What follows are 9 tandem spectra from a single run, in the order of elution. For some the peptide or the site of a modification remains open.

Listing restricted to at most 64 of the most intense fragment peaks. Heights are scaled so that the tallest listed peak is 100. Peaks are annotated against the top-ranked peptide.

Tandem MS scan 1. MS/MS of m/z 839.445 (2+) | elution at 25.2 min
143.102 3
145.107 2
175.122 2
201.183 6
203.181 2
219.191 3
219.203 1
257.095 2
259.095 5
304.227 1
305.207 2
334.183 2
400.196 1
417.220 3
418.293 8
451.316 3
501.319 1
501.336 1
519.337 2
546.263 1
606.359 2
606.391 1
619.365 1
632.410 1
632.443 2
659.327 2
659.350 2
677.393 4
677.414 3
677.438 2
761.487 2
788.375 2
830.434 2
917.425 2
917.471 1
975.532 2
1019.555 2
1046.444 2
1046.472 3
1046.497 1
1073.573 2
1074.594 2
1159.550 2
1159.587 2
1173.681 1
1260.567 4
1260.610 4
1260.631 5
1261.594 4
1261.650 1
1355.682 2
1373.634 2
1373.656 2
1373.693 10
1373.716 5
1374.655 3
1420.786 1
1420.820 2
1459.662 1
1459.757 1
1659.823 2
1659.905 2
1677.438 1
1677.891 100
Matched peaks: 175.122: y1 +R | 417.220: y3 +NQ | 546.263: y4 +E | 659.350: y5 +I | 788.375: y6 +E | 917.425: y7 +E | 1046.472: y8 +E | 1159.550: y9 +I | 1260.610: y10 +T | 418.293: b1 +[iTRAQ8plex]-L | 519.337: b2 +T | 1019.555: b6 | 400.196: y3-NH3 | 501.336: b2-H2O | 830.434: parent-H2O(2+) | 1677.891: parent
Likeliest peptide: [iTRAQ8plex]-LTIEEEIENQR
Est. probability: 0.90
Bonds covered: 9 of 10; Protein's organism: Arachis hypogaea; Observed mass: 1676.875 Da

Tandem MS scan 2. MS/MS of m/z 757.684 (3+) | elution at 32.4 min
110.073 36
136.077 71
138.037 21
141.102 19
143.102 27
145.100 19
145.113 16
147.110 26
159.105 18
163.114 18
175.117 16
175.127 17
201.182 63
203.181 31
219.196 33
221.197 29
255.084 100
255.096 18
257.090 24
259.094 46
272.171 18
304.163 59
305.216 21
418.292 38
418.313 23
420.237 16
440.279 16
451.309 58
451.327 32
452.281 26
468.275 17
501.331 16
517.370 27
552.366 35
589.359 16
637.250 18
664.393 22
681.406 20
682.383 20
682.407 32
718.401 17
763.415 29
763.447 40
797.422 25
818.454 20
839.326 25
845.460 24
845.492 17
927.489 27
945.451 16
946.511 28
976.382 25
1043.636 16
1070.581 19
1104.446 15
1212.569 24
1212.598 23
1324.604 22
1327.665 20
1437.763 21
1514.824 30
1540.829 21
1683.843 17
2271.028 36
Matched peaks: 175.117: y1 +R | 304.163: y2 +E | 637.250: y5 +MSD | 839.326: y7 +SD | 976.382: y8 +H | 1104.446: y9 +Q | 418.292: b1 +[iTRAQ8plex]-L | 517.370: b2 +V | 763.447: b4 +MD | 110.073: immonium H | 136.077: immonium Y | 305.216: whole tag
Likeliest peptide: [iTRAQ8plex]-LVMDYLQQHSDMSDER
Est. probability: 0.99
Bonds covered: 9 of 15; Protein's organism: Arachis hypogaea; Observed mass: 2270.030 Da

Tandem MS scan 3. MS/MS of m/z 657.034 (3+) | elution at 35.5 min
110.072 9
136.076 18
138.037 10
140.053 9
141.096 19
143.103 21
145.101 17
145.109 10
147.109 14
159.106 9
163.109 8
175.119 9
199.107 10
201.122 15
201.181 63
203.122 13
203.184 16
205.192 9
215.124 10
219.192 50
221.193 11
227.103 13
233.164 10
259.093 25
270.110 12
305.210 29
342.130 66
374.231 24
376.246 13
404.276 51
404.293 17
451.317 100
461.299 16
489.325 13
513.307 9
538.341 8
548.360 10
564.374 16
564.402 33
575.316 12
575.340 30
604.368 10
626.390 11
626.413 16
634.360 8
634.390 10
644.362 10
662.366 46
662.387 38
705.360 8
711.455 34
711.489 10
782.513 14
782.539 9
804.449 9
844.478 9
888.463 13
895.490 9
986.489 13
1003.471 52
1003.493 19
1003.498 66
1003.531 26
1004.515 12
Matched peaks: 451.317: y1 +K[iTRAQ8plex] | 564.402: y2 +L | 782.513: y4 +AF | 404.276: b1 +[iTRAQ8plex]-V | 461.299: b2 +G | 575.340: b3 +N | 662.387: b4 +S | 888.463: b6 +PE | 1003.498: b7 +D | 644.362: b4-H2O | 986.489: b7-NH3 | 342.130: int. PED | 305.210: whole tag
Likeliest peptide: [iTRAQ8plex]-VGNSPEDIAAFLK[iTRAQ8plex]
Est. probability: 0.99
Bonds covered: 9 of 12; Observed mass: 1968.080 Da

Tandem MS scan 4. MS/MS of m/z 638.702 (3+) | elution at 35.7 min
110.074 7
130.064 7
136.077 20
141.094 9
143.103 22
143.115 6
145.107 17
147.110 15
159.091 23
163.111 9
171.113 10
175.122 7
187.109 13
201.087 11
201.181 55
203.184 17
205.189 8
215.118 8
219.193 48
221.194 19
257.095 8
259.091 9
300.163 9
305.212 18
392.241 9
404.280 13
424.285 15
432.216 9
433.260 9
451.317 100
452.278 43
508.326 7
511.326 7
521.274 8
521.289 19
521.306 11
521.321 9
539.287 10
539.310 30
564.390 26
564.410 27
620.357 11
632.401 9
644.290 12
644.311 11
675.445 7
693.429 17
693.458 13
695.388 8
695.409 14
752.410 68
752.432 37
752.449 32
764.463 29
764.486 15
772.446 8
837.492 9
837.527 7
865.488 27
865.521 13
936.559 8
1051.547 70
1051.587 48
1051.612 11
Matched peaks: 451.317: y1 +K[iTRAQ8plex] | 564.410: y2 +I | 693.458: y3 +E | 764.486: y4 +A | 452.278: b1 +[iTRAQ8plex]-F | 539.310: b2 +S | 695.409: b4 +VG | 752.432: b5 +G | 865.521: b6 +L | 936.559: b7 +A | 1051.587: b8 +D | 675.445: y3-H2O | 521.306: b2-H2O | 424.285: a1 | 511.326: a2 | 837.527: a6
Likeliest peptide: [iTRAQ8plex]-FSVGGLADVAEIK[iTRAQ8plex]
Est. probability: 0.99
Bonds covered: 11 of 12; Observed mass: 1913.084 Da

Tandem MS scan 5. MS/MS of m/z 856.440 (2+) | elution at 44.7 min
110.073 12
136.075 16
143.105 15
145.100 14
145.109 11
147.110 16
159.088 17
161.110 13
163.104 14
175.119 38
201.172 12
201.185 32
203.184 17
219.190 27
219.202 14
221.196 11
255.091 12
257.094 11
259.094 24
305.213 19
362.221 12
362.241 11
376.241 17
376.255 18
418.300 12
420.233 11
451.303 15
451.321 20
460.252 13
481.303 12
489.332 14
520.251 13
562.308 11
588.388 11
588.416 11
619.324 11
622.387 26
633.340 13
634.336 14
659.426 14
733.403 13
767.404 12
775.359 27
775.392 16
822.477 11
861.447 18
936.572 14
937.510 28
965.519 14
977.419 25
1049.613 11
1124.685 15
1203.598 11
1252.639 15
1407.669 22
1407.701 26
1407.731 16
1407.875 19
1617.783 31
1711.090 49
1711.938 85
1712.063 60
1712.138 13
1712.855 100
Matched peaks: 175.119: y1 +R | 460.252: y4 +GLD | 775.359: y6 +WE | 977.419: y8 +SD | 1203.598: y10 +LI | 362.241: b1 +[iTRAQ8plex]-G | 622.387: b3 +FL | 1252.639: b8 | 481.303: a2 | 305.213: whole tag
Likeliest peptide: [iTRAQ8plex]-GFLISDWEGLDR
Est. probability: 0.90
Bonds covered: 7 of 11; Observed mass: 1710.865 Da

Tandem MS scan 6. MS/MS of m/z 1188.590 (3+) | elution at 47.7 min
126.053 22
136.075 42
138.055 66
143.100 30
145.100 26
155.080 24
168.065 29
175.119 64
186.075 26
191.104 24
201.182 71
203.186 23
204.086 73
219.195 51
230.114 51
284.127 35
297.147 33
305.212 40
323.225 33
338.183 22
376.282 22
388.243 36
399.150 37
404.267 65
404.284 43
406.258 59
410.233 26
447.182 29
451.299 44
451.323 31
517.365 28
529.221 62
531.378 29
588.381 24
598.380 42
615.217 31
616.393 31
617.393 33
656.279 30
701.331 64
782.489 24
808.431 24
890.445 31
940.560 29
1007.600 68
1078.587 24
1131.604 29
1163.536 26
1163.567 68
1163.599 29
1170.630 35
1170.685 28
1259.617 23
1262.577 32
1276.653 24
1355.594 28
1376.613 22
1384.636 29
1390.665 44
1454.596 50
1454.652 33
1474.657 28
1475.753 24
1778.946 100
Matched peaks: 175.119: y1 +R | 338.183: y2 +Y | 808.431: y7 | 1163.567: y10 +PEE | 1276.653: y11 +L | 406.258: b1 +[iTRAQ8plex]-T | 1259.617: y11-NH3 | 136.075: immonium Y | 305.212: whole tag
Likeliest peptide: [iTRAQ8plex]-TDSRPSIANQAGENSIIDNLPEEVVANSYR
Est. probability: 0.60
Observed mass: 3562.748 Da

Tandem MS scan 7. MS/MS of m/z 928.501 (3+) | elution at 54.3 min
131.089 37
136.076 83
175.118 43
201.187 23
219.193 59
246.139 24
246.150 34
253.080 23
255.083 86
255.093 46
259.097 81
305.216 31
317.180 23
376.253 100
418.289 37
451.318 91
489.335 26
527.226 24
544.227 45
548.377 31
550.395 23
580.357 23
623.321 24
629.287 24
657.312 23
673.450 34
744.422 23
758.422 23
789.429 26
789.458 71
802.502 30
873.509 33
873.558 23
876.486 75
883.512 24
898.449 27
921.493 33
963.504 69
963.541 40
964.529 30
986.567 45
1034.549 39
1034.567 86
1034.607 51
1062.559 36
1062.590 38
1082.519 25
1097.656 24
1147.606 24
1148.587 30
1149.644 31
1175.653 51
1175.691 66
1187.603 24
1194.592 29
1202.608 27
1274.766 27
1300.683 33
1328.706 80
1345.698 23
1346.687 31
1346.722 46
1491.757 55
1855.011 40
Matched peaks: 175.118: y1 +R | 789.458: y7 | 876.486: y8 +S | 963.541: y9 +S | 1062.590: y10 +V | 1175.691: y11 +L | 1274.766: y12 +V | 418.289: b1 +[iTRAQ8plex]-L | 489.335: b2 +A | 673.450: b4 +AL | 802.502: b5 +E | 1346.722: b11 | 1328.706: b11-H2O | 1491.757: b12-H2O | 136.076: immonium Y
Likeliest peptide: [iTRAQ8plex]-LAALEASGNNTYVLVSSPTVGLFR
Est. probability: 0.99
Bonds covered: 12 of 23; Observed mass: 2782.481 Da

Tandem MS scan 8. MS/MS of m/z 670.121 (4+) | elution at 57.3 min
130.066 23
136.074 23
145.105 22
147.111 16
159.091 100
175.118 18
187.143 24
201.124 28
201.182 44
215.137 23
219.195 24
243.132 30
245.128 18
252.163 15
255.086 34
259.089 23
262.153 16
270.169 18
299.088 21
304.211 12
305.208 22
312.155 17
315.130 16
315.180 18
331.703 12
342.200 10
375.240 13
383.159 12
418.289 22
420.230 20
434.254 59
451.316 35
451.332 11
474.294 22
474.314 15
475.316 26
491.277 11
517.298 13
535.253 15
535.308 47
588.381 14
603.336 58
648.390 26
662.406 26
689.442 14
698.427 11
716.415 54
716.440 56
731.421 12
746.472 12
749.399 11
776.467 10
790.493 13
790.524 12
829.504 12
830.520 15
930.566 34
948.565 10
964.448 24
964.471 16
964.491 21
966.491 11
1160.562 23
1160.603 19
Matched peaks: 451.316: y1 +K[iTRAQ8plex] | 662.406: y3 +PN | 331.703: y3(2+) | 776.467: y4 +N | 418.289: b1 +[iTRAQ8plex]-L | 475.316: b2 +G | 689.442: b4 +LT | 790.493: b5 +T | 159.091: immonium W | 305.208: whole tag
Likeliest peptide: [iTRAQ8plex]-LGLTTWVNWVNAEINPNK[iTRAQ8plex]
Est. probability: 0.90
Bonds covered: 7 of 17; Protein's organism: Arachis hypogaea; Observed mass: 2676.455 Da

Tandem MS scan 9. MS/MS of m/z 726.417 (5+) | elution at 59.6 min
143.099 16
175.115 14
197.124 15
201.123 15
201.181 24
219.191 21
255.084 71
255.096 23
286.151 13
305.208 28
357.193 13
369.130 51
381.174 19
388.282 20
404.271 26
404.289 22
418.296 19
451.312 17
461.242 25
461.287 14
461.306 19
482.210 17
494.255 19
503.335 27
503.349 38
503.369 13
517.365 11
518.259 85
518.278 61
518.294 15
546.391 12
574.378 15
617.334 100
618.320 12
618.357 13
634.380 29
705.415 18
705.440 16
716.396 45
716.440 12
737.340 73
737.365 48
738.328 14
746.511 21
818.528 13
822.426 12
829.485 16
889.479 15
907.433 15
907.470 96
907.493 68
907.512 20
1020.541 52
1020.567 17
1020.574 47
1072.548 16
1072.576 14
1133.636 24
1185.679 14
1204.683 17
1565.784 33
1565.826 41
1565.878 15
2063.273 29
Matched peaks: 461.242: y4 | 518.259: y5 +G | 617.334: y6 +V | 716.396: y7 +V | 829.485: y8 +I | 1072.576: y11 +GAD | 1185.679: y12 +L | 1565.826: y16 | 503.349: b2 +[iTRAQ8plex]-VV | 634.380: b3 +M | 705.415: b4 +A | 907.493: b6 +SD | 1020.567: b7 +L | 1133.636: b8 +L | 1204.683: b9 +A | 2063.273: b14 | 286.151: y2-NH3 | 357.193: y3-NH3 | 889.479: b6-H2O | 381.174: int. PPGE | 494.255: int. PPGEL
Likeliest peptide: [iTRAQ8plex]-VVMASDLLALTVLK[iTRAQ8plex]PPGELGADIVVGSAQR
Est. probability: 0.99
Bonds covered: 15 of 29; Protein's organism: Arachis hypogaea; Observed mass: 3627.049 Da

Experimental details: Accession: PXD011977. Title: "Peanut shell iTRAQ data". The sample under study is from Arachis hypogaea. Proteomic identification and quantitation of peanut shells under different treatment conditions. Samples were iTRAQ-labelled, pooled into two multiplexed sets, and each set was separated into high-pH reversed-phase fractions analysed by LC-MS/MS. The sample: run type: fraction series; material: shell; extract: high-pH reversed-phase peptide fraction; itraq channels: mixed treatment conditions. Enzymatic digestion was performed using trypsin. Instrument = TripleTOF 5600.